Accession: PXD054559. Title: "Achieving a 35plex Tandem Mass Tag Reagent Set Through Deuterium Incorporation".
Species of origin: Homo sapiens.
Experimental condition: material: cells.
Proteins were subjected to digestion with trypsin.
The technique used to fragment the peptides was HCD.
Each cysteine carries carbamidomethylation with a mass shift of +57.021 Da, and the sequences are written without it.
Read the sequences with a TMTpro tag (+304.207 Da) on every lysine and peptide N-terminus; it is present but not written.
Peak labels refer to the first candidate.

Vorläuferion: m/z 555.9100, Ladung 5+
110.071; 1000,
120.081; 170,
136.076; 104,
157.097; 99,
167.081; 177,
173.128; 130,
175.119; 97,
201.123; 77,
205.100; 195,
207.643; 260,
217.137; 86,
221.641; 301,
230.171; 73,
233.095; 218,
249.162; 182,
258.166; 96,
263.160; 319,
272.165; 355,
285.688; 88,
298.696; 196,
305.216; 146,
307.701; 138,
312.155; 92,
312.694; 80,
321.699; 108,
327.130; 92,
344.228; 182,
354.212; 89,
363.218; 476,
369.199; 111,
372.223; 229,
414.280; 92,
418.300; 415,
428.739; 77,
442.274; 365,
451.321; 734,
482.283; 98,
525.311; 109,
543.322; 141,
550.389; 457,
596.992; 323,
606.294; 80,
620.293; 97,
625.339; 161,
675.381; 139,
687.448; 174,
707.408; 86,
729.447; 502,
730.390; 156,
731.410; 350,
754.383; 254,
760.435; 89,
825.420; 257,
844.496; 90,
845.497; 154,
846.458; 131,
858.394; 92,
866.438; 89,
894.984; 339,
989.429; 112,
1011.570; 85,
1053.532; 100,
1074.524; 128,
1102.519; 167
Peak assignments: y1 451.321, y2 550.389, y3 687.448, y3 2+ 344.228, y9 2+ 675.381, y11 2+ 760.435, y13 2+ 846.458, y14 2+ 894.984, y14 3+ 596.992, b1 442.274, b1 2+ 221.641, b2 543.322, b2 2+ 272.165, b3 2+ 321.699, b4 2+ 372.223, b14 2+ 866.438, b2-H2O 525.311, b2-H2O 2+ 263.160, b3-H2O 2+ 312.694, b4-H2O 2+ 363.218, b5-H2O 2+ 428.739, a1 414.280, TV-CO internal 173.128, TV internal 201.123, TM-CO internal 205.100, TM internal 233.095, PGDG internal 327.130, PE[+21.9819]LML internal 606.294, imm(H) 110.071, cleaved tag 305.216
Putative peptide: HTVTMIPGDGIGPELMLHVK with a sodium ion in place of a proton (+21.982 Da); the site is not settled, probability 0.90
Protein match: Isocitrate dehydrogenase [NAD] subunit gamma, mitochondrial (IDH3G, P51553)
Position in protein: 55-74
Protein's organism: Homo sapiens